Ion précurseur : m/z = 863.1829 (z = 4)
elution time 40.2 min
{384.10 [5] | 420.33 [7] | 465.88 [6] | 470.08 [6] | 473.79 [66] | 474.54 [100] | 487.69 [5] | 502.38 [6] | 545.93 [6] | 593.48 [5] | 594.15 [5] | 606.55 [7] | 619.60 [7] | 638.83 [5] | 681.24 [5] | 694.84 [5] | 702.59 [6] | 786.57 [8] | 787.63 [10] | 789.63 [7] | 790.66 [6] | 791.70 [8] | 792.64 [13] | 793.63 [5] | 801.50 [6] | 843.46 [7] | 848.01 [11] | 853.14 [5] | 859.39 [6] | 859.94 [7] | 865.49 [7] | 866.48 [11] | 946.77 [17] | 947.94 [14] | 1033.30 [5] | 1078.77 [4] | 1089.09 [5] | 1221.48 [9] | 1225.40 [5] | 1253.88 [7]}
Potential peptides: {"(tmtpro)-DAQM(ox)VHSNALNEDTQDELGDPRLEK(tmtpro)": "90%"}
Modifications: a TMTpro tag on the N-terminus, oxidation on M4 and a TMTpro tag on K25 | Theoretical neutral mass: 3448.7026 Da | Error: -0.0 ppm | Intensity explained: 26% | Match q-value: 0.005 | Taxon: Mus musculus | Measured neutral mass: 3448.702 Da
Peak identities: 946.77: y5; 473.79: y5++; 681.24: y9++; 853.14: y12++ +TQD; 420.33: b1 +(tmtpro)-D; 619.60: b3 +AQ; 865.49: b5 +M(ox)V

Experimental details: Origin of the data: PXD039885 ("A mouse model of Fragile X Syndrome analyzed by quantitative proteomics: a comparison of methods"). Organism(s): Mus musculus. The study compares seven quantitative proteomics strategies (label-free DDA, BoxCar, DIA, and several TMTpro methods including MS2, SPS-MS3, real-time search and complementary ion quantification) on cerebellum from wild type and Fmr1 knockout mice, a model of Fragile X Syndrome. Four biological replicates per genotype, each pooled from three mice, were prepared. In TMT runs all samples of both genotypes are multiplexed in one run. The sample: material: cerebellum; tmt mix: wild type and Fmr1 knockout. Protein digestion was performed with trypsin. Setup: Orbitrap Eclipse, HCD. The fragment scans are low resolution (about ±0.5 m/z).